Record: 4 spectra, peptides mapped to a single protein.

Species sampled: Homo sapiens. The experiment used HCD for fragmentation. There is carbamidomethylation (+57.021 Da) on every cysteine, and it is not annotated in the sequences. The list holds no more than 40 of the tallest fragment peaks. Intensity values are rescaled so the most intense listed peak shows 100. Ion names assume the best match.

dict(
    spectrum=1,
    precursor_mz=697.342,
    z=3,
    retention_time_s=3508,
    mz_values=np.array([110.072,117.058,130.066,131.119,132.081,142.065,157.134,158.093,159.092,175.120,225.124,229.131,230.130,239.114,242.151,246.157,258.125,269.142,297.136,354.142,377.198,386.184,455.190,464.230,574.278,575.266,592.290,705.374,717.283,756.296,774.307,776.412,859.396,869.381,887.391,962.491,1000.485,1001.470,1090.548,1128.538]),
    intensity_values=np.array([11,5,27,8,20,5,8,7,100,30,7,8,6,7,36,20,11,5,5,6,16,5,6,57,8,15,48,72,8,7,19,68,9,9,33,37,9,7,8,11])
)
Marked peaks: 110.072 = imm. H; 158.093 = y1-NH3; 159.092 = imm. W; 175.120 = y1; 229.131 = y2-NH3; 230.130 = int WA-CO; 239.114 = int HT; 242.151 = int LQ; 246.157 = y2; 258.125 = int WA; 354.142 = b3; 377.198 = y3; 386.184 = int HTF; 455.190 = b4; 464.230 = y4; 574.278 = y5-H2O; 575.266 = y5-NH3; 592.290 = y5; 705.374 = y6; 717.283 = b6; 756.296 = b7-H2O; 774.307 = b7; 776.412 = y7; 859.396 = a8; 869.381 = b8-H2O; 887.391 = b8; 962.491 = y8; 1000.485 = b9; 1090.548 = y9; 1128.538 = b10
Possible sequences: {"SEHTFDGILQWAIQSMAR": "99%"}

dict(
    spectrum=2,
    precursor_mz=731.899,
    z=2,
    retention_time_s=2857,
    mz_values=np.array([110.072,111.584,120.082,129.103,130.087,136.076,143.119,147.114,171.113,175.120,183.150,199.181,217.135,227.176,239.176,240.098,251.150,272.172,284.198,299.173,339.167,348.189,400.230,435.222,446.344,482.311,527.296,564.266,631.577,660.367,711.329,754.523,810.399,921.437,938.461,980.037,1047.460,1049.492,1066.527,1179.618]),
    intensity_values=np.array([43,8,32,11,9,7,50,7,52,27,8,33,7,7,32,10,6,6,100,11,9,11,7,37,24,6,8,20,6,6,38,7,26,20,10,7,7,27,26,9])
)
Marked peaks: 120.082 = imm. F; 129.103 = y1-H2O; 130.087 = y1-NH3; 143.119 = a2; 147.114 = y1; 171.113 = b2; 199.181 = int IL-CO; 227.176 = int IL; 284.198 = b3; 348.189 = y4; 435.222 = y5; 564.266 = y6; 711.329 = y7; 810.399 = y8; 921.437 = y9-NH3; 938.461 = y9; 1049.492 = y10-NH3; 1066.527 = y10
Possible sequences: {"GILIQQVFESGGSK": "99%"}

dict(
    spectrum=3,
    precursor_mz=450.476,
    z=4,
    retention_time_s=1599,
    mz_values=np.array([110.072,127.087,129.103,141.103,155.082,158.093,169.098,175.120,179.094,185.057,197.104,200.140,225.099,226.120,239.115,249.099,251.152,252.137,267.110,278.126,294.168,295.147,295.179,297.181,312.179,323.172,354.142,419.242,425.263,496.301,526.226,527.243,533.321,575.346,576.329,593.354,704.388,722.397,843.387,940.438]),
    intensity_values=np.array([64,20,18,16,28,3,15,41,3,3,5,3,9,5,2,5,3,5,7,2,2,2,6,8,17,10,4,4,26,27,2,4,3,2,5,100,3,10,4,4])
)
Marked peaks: 110.072 = imm. H; 127.087 = a2; 141.103 = int PA-CO; 155.082 = b2; 158.093 = y1-NH3; 169.098 = int PA; 175.120 = y1; 197.104 = int SH-CO; 200.140 = int AK; 225.099 = int SH; 226.120 = int GPA; 239.115 = int HE-CO; 249.099 = int HE-H2O; 251.152 = int LH; 252.137 = b3; 267.110 = int HE; 294.168 = y2-H2O; 295.179 = a4; 297.181 = y5^2; 312.179 = y2; 323.172 = b4; 354.142 = int SHE; 419.242 = int PALH; 425.263 = y3; 496.301 = y4; 576.329 = y5-NH3; 593.354 = y5; 704.388 = y6-H2O; 722.397 = y6; 940.438 = b10
Possible sequences: {"PGPAKDDTASHEPALHR": "99%"}

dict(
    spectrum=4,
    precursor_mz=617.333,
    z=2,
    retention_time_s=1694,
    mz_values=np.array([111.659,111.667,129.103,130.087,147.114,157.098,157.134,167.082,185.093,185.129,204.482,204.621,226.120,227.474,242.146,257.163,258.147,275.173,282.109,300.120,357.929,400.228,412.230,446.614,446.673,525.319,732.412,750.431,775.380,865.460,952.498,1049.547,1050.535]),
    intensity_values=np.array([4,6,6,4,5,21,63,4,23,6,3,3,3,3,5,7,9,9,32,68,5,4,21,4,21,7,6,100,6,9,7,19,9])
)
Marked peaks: 129.103 = y1-H2O; 130.087 = y1-NH3; 147.114 = y1; 157.098 = int PS-CO; 157.134 = a2; 167.082 = int PS-H2O; 185.093 = int PS; 185.129 = b2; 226.120 = int PQ; 257.163 = y2-H2O; 258.147 = y2-NH3; 275.173 = y2; 282.109 = int PSD-H2O; 300.120 = int PSD; 412.230 = y3; 525.319 = y4; 750.431 = y6; 865.460 = y7; 952.498 = y8; 1049.547 = y9
Possible sequences: {"ALPSDPQLHQK": "99%"}

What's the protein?
Autoimmune regulator (AIRE, O43918).

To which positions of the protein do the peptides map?
GILIQQVFESGGSK (208-221), ALPSDPQLHQK (284-294), PGPAKDDTASHEPALHR (497-513), SEHTFDGILQWAIQSMAR (521-538).

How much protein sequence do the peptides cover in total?
In residues: 60 of 545, or 11%.